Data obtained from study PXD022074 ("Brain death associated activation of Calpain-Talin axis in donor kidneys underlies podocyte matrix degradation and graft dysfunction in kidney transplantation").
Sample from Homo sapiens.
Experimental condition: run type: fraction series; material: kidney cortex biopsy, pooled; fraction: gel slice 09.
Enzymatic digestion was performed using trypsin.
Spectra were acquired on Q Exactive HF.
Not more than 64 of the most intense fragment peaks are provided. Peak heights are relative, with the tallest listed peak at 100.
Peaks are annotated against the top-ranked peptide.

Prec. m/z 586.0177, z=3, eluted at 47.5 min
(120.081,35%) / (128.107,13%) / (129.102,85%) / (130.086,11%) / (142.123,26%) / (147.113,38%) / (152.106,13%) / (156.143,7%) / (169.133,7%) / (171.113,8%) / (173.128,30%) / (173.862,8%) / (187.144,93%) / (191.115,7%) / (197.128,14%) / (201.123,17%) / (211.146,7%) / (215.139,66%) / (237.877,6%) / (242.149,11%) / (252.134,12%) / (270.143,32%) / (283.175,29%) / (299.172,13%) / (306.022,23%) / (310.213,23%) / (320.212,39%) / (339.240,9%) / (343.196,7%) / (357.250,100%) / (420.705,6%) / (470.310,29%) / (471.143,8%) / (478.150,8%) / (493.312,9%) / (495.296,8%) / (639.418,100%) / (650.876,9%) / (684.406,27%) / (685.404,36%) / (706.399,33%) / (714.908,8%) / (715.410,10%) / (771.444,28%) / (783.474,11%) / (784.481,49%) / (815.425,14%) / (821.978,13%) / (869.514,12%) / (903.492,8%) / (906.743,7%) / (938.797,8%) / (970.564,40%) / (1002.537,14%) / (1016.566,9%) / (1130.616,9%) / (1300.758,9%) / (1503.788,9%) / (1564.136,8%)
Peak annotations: 147.113 y1 +K, 357.250 y3 +PL, 639.418 y6 +PGK, 320.212 y6^2, 1300.758 y12, 650.876 y12^2, 714.908 y13^2 +Q, 771.444 y14^2 +I, 821.978 y15^2 +T, 215.139 b2 +LT, 869.514 b8, 1016.566 b9 +F, 129.102 y1-H2O, 130.086 y1-NH3, 339.240 y3-H2O, 706.399 y13-NH3^2, 197.128 b2-H2O, 310.213 b3-H2O, 495.296 b5-H2O, 187.144 a2, 171.113 int GL, 211.146 int PL, 242.149 int IQ, 283.175 int PGK, 299.172 int IQG, 343.196 int TIQ, 493.312 int PGKPL, 120.081 imm(F), 715.410 y13^2 13C
Proposed peptides:
#1 LTIQGLKDFTPGKPLK	near certain, 99%
PTMs: none; Formula: C82H138N20O22; Calculated mass: 1755.0295 Da; Matched intensity: 63%; Protein match: Aconitate hydratase, mitochondrial (ACO2, Q99798); Residues: 724-739; Measured neutral mass: 1755.031 Da